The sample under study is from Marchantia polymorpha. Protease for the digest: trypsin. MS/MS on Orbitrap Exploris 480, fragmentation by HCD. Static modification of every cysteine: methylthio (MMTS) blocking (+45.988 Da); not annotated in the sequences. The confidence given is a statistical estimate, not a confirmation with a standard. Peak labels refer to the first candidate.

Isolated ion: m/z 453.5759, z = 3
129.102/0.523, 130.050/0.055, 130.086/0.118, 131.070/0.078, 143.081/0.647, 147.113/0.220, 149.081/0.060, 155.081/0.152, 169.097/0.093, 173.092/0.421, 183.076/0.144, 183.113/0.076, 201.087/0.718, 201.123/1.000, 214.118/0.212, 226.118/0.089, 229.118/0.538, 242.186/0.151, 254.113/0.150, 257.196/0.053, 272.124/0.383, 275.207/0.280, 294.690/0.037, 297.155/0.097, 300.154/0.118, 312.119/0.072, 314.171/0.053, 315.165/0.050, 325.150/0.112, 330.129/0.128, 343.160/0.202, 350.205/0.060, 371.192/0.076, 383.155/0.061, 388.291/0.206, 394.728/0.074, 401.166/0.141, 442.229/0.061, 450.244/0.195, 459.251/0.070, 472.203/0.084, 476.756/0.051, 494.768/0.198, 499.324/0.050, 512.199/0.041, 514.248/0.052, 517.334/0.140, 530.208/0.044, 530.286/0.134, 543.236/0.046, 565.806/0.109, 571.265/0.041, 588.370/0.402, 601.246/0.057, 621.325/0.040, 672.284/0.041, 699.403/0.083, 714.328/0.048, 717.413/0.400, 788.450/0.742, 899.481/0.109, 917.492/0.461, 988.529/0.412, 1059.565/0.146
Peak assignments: a2 (201.12), y7 (788.45), EA internal (201.09), AA internal (143.08), b2 (229.12), y1-H2O (129.10), y8 (917.49), EA-CO internal (173.09), y9 (988.53), y5 (588.37), y6 (717.41), EAA internal (272.12), y2 (275.21), y1 (147.11), AAA internal (214.12), y3 (388.29), EAAA internal (343.16), y9++ (494.77), y8-H2O++ (450.24), LK internal (242.19), EAA-H2O internal (254.11), y10 (1059.57), EA-H2O internal (183.08), AEAE internal (401.17), y4 (517.33), y10++ (530.29), EAE internal (330.13), b3 (300.15), y1-NH3 (130.09), y8-H2O (899.48), y11++ (565.81), y6-H2O (699.40), b4 (371.19), y7++ (394.73), EAE-H2O internal (312.12), y8++ (459.25), b5 (442.23), y6-H2O++ (350.21), AEL internal (314.17), y2-H2O (257.20), y4-H2O (499.32), y12-H2O++ (621.33), y5++ (294.69)
Suggested sequence: VEAAAEAEAELKK
Assignment confidence: confident
Elemental formula: C58H99N15O22
Monoisotopic mass: 1357.7089 Da
Mass error: -2.2 ppm
Cleavages seen: 11 of 12
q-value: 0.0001